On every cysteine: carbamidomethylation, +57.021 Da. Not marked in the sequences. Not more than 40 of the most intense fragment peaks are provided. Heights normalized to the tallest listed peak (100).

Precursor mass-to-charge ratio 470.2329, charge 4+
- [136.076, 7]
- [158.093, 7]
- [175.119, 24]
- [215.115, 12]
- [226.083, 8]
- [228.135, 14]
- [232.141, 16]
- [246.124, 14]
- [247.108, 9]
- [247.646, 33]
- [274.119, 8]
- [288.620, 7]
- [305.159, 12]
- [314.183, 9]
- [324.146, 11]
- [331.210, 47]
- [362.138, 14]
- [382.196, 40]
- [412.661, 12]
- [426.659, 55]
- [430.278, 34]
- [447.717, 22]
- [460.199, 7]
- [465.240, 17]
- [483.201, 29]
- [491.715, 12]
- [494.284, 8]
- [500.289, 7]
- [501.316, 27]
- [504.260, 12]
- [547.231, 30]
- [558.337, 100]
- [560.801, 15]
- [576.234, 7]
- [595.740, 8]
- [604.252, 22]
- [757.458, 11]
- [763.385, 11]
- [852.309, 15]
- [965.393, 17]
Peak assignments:
| m/z | ion |
|---|---|
| 175.119 | y1 |
| 232.141 | y2 |
| 331.210 | y3 |
| 430.278 | y4 |
| 501.316 | y5 |
| 558.337 | y6 |
| 324.146 | b2 |
| 576.234 | b4 |
| 288.620 | b4^2+ |
| 362.138 | b5^2+ |
| 852.309 | b6 |
| 426.659 | b6^2+ |
| 965.393 | b7 |
| 483.201 | b7^2+ |
| 547.231 | b8^2+ |
| 604.252 | b9^2+ |
| 158.093 | y1-NH3 |
| 215.115 | y2-NH3 |
| 314.183 | y3-NH3 |
| 595.740 | b9-NH3^2+ |
| 228.135 | int(NL) |
Possible sequences:
1. HWHDM[Oxidation]ELQNLGAVVGR	0.99
Mods: oxidation on M5
Molecular formula: C81H124N26O24S
Monoisotopic mass: 1876.9003 Da
Share of listed intensity explained: 65%
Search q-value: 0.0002
Protein match: Phakinin (BFSP2, Q13515)
Location: 354-369
Species: Homo sapiens
Neutral mass: 1876.902 Da
Order taken from the database: H1-W2, H3-D4

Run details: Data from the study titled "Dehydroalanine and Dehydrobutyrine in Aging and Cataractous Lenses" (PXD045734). Sample: Homo sapiens. The sample: material: lens fiber cells; extract: urea-soluble fraction. Digest: trypsin. Setup: Q Exactive, HCD.